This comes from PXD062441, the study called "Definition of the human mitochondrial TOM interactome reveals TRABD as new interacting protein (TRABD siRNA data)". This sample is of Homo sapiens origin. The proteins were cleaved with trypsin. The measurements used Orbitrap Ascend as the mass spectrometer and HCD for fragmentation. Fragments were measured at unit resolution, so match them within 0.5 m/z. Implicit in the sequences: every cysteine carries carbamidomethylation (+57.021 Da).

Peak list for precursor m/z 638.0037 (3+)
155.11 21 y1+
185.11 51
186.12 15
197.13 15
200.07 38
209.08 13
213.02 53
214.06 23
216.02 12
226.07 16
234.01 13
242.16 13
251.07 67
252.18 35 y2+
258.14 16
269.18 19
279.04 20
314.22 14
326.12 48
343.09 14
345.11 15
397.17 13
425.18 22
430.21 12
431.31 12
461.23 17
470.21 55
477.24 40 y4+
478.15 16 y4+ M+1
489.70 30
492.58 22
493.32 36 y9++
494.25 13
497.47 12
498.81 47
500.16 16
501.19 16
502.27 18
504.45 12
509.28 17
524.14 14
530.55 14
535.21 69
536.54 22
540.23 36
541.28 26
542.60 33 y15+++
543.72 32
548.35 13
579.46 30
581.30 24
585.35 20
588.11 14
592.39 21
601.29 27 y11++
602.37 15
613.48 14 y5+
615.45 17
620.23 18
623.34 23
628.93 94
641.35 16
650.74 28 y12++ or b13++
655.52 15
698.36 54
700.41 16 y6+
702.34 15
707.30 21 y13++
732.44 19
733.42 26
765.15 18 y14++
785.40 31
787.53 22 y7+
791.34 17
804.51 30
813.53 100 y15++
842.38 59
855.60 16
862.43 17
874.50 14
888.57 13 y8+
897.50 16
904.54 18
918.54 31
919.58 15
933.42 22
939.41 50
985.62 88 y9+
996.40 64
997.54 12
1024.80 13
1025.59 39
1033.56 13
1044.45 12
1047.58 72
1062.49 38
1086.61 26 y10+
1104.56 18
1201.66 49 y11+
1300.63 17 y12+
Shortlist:
#1 ASQPDLVDTPTSSK[+8.0142]PQPK[+8.0142] (confidence 0.99)
Chemical formula: C69[13C]12H134N18[15N]4O30
Theoretical neutral mass: 1910.9920 Da
Mass error: -1.4 ppm
Intensity explained: 23%
Backbone bonds with an ion: 14 of 17
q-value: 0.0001
Protein match: Proliferation marker protein Ki-67 (MKI67, P46013)
Measured neutral mass: 1910.989 Da
Order not fixed by the main ion series: A1-Q3, P15-Q16